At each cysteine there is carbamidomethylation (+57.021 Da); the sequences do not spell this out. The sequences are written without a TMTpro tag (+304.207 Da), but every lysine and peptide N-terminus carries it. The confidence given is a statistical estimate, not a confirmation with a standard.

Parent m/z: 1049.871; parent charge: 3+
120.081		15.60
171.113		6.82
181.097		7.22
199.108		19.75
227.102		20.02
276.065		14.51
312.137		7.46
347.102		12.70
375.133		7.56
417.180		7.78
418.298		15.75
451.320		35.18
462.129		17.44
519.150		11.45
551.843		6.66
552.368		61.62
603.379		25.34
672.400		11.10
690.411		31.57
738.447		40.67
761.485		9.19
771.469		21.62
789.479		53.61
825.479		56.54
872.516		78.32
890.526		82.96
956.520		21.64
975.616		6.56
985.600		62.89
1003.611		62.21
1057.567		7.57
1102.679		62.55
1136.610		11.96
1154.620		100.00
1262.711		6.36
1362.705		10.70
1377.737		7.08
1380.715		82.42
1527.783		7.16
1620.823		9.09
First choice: LGQSVTLVCDADGFPEPTMSWTK (prob. 99%)
Chemical formula: C127[13C]14H221N29[15N]4O43S2
Calculated mass: 3146.5914 Da
Matched intensity: 98%
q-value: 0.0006
Organism: Rattus norvegicus
Measured neutral mass: 3146.591 Da
Specificity: one end was not made by the enzyme
Order taken from the database: G2-Q3, A11-G13, P15-E16
Peak identities: 451.32 = y1, 552.37 = y2, 738.45 = y3, 825.48 = y4, 956.52 = y5, 1057.57 = y6, 1154.62 = y7, 1380.72 = y9, 1527.78 = y10, 418.30 = b1, 603.38 = b3, 690.41 = b4, 789.48 = b5, 890.53 = b6, 1003.61 = b7, 1102.68 = b8, 1262.71 = b9, 1377.74 = b10, 1620.82 = b13, 1136.61 = y7-18, 1362.71 = y9-18, 672.40 = b4-18, 771.47 = b5-18, 872.52 = b6-18, 985.60 = b7-18, 761.49 = a5, 975.62 = a7, 171.11 = PT-28 internal, 181.10 = PT-18 internal, 199.11 = PT internal, 227.10 = PE internal, 276.07 = CD internal, 347.10 = CDA internal, 375.13 = VCD internal, 417.18 = DGFP internal, 462.13 = CDAD internal, 120.08 = imm F

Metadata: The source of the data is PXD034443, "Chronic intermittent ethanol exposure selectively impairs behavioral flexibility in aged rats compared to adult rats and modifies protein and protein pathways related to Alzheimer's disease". The origin of the sample is Rattus norvegicus. Sample details: material: hippocampus; time: young adult (8 weeks old at start); tmt mix: ethanol gavage and water gavage rats; fraction: 5. Proteins were cut into peptides with trypsin. The mass spectrometer used for acquisition was Q Exactive HF.